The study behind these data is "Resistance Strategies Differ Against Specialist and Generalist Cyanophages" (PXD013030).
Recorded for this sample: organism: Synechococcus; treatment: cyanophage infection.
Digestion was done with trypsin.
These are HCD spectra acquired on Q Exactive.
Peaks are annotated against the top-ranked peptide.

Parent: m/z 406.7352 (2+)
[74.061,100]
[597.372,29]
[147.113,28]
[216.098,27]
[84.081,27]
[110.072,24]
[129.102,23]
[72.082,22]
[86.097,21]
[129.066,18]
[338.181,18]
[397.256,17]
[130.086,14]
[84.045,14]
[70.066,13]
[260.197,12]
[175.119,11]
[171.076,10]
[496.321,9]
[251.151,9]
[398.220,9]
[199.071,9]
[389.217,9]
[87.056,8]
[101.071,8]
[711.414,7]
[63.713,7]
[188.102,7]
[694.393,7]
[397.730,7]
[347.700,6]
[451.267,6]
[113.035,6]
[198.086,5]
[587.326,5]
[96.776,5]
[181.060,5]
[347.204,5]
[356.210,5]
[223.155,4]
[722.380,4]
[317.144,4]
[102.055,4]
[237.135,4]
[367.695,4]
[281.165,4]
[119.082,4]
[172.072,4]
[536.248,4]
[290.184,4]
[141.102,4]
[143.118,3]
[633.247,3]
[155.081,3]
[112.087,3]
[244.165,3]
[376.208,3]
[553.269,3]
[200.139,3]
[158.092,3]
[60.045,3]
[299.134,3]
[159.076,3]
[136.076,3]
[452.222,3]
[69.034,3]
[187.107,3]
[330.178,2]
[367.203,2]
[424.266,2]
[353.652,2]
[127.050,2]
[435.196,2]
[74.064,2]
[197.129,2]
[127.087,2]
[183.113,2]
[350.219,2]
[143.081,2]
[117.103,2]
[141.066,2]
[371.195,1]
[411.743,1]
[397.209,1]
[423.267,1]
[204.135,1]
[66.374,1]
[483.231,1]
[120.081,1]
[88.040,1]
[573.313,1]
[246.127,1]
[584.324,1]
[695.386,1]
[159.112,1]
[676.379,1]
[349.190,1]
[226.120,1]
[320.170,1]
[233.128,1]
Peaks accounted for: 147.11: y1 +K, 260.20: y2 +I, 397.26: y3 +H, 496.32: y4 +V, 597.37: y5 +T, 711.41: y6 +N, 356.21: y6(2+), 216.10: b2 +TN, 317.14: b3 +T, 553.27: b5 +VH, 129.10: y1-H2O, 130.09: y1-NH3, 290.18: y5-H2O(2+), 694.39: y6-NH3, 347.20: y6-H2O(2+), 347.70: y6-NH3(2+), 198.09: b2-H2O, 199.07: b2-NH3, 299.13: b3-H2O, 536.25: b5-NH3, 74.06: a1, 188.10: a2, 397.73: p-H2O(2+), 398.22: p-NH3(2+), 223.16: internal-HI-CO, 237.14: internal-VH, 251.15: internal-HI, 320.17: internal-TVH-H2O, 338.18: internal-TVH, 350.22: internal-VHI, 451.27: internal-TVHI, 452.22: internal-NTVH, 72.08: Imm-V, 84.08: Imm-K-NH3, 86.10: Imm-L/I, 87.06: Imm-N, 110.07: Imm-H
First choice: TNTVHIK
Confidence in the match: 99%
Could also be: nothing close
Mods: none | Chemical formula: C35H61N11O11 | Matched intensity: 69% | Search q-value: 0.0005 | Neutral mass: 811.456 Da | Termini: one end was not made by the enzyme | Order not shown by the fragments: none